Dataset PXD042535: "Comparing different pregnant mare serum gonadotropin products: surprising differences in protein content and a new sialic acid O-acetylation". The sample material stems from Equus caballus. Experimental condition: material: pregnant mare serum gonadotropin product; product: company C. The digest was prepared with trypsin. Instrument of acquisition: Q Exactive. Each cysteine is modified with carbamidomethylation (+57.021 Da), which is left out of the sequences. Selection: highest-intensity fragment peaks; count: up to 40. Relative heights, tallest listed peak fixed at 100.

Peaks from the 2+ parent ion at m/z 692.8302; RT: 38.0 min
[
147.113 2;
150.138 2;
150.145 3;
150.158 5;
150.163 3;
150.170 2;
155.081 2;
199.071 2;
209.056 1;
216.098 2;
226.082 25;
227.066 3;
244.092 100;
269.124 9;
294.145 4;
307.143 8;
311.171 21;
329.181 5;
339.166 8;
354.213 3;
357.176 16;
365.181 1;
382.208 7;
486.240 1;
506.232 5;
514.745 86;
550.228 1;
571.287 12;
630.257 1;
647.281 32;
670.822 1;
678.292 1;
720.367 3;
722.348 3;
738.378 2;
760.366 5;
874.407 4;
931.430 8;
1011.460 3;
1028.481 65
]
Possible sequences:
#1 ENIPGNLPNECK (99%)
Mods: only the fixed ones; Intensity explained: 88%; Backbone bonds with an ion: 9 of 11; Residues the ladder does not order: E1-N2, N9-E10
Peak assignments: y1 (147.113) | int(PG) (155.081) | a2 (216.098) | b2-H2O (226.082) | b2-NH3 (227.066) | b2 (244.092) | int(PGN) (269.124) | y2 (307.143) | a3 (329.181) | b3-H2O (339.166) | b3 (357.176) | int(NIPG) (382.208) | y9-NH3++ (506.232) | y9++ (514.745) | y4 (550.228) | y10++ (571.287) | y5-NH3 (630.257) | y5 (647.281) | b7-H2O (720.367) | b7 (738.378) | y6 (760.366) | y7 (874.407) | y8 (931.430) | y9-NH3 (1011.460) | y9 (1028.481)